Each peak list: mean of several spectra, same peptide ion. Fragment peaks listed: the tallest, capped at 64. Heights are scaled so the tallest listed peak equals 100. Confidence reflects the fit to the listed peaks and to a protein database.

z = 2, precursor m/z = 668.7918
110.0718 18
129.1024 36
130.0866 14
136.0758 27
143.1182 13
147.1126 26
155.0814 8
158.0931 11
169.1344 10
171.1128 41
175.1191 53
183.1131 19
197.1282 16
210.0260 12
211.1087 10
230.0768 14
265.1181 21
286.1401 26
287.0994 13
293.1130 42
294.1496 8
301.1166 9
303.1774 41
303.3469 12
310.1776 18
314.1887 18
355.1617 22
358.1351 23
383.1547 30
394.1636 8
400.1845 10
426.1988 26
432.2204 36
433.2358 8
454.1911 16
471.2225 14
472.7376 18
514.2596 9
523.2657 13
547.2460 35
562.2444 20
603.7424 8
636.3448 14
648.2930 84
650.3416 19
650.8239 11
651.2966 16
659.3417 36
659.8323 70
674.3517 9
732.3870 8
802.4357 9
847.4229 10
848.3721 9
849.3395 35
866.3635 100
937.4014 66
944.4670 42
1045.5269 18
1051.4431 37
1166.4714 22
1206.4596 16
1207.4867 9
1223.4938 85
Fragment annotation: 175.1191: y1 | 303.1774: y2 | 432.2204: y3 | 547.2460: y4 | 648.2930: y5 | 866.3635: y6 | 937.4014: y7 | 1051.4431: y8 | 1166.4714: y9 | 1223.4938: y10 | 171.1128: b2 | 286.1401: b3 | 400.1845: b4 | 471.2225: b5 | 158.0931: y1-NH3 | 849.3395: y6-NH3 | 1206.4596: y10-NH3 | 603.7424: y10-NH3(2+) | 383.1547: b4-NH3 | 454.1911: b5-NH3 | 143.1182: a2 | 230.0768: DN internal | 287.0994: GDN internal | 301.1166: DNA internal | 358.1351: GDNA internal
Best match: IGDNAW(+31.99)TDEQR (confidence 0.99)
Modified residues: dioxidation on W6; Calculated monoisotopic mass: 1335.5691 Da; Bonds covered: 10 of 10; Order taken from the database: none

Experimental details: The sample under study is from Escherichia coli. Fragmentation = HCD.